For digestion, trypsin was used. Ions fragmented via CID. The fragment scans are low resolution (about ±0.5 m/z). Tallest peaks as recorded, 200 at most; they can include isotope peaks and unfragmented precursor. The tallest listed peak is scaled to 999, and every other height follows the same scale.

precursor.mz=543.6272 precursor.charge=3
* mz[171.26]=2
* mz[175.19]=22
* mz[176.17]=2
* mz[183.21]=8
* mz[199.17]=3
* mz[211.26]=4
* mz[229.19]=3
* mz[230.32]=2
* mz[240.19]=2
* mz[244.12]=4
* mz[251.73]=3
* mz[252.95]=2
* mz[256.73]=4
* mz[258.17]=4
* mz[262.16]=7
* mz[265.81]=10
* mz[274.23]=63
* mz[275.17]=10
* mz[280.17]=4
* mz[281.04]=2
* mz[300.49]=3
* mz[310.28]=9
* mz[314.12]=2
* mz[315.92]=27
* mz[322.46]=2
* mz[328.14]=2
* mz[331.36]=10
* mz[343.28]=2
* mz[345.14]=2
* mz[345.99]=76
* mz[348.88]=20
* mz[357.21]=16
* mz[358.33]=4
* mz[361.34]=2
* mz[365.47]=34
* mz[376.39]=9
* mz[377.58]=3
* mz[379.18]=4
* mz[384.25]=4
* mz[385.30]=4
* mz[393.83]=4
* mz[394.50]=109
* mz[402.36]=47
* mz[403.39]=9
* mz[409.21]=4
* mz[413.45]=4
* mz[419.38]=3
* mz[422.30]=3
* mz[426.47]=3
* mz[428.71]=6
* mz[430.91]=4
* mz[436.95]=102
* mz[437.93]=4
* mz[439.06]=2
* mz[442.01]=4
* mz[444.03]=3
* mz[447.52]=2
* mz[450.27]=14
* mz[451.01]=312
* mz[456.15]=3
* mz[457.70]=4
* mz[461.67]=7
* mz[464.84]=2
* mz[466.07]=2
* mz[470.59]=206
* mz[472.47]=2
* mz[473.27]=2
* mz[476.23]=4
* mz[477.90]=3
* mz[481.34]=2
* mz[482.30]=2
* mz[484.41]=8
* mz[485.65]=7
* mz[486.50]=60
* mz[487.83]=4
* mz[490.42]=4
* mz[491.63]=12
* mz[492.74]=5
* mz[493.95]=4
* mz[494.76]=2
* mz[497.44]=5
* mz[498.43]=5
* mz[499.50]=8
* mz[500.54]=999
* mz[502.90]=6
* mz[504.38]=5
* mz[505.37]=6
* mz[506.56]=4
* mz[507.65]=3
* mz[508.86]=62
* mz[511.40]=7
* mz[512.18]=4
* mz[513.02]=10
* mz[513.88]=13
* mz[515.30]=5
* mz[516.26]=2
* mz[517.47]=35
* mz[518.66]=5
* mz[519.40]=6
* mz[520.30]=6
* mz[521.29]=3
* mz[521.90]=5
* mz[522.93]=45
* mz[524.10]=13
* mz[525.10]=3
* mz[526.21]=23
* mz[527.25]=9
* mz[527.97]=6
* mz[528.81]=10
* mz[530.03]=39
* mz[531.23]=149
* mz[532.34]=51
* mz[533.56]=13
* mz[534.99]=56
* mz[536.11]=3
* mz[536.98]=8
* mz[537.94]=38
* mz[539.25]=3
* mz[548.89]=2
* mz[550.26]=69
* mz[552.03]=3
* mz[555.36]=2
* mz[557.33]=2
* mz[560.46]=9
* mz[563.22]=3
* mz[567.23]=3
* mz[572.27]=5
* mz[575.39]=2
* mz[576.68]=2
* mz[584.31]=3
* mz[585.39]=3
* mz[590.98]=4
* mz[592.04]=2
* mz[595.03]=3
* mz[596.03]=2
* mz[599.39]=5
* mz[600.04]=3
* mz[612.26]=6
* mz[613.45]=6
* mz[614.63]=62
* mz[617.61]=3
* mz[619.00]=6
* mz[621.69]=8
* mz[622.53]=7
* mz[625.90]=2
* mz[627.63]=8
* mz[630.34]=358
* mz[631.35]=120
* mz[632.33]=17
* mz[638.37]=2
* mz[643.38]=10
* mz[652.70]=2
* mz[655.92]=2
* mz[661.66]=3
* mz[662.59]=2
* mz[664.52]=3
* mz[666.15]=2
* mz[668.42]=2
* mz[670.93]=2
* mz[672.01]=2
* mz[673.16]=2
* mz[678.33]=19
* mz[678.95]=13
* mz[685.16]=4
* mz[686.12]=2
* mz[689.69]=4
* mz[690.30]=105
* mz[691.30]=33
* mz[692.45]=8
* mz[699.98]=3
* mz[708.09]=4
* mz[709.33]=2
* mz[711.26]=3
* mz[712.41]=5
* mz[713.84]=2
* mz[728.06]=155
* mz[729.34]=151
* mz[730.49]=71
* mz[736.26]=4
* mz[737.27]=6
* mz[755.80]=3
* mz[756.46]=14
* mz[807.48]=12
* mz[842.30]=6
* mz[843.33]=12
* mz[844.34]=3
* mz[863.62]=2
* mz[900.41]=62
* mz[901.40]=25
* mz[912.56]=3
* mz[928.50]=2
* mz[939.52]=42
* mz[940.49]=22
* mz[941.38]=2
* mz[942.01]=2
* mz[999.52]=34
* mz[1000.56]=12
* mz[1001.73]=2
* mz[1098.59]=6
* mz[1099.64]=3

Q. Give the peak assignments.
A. 175.19 y1; 274.23 y2; 531.23 y4; 630.34 y5; 729.34 y6; 365.47 y6++; 939.52 y8; 470.59 y8++; 690.30 b4; 394.50 b5++; 900.41 b6; 451.01 b6++; 999.52 b7; 500.54 b7++; 728.06 b11++; 532.34 y4 iso1; 631.35 y5 iso1; 691.30 b4 iso1; 730.49 y6 iso1; 901.40 b6 iso1; 940.49 y8 iso1; 1000.56 b7 iso1

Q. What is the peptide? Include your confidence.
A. [TMT6plex]-DGQC[Carbamidomethyl]PLVVEQVR (almost certain)

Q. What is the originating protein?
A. Leucine-rich repeat-containing protein 47 (Lrrc47, Q505F5), residues 541 to 552.

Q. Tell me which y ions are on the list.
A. y1, y2, y4, y5, y6 and y8.

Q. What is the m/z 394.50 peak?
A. The annotation at m/z 394.50 is b5++, which stands for the first 5 residues (DGQCP), charge 2+.

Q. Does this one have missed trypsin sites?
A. It has none.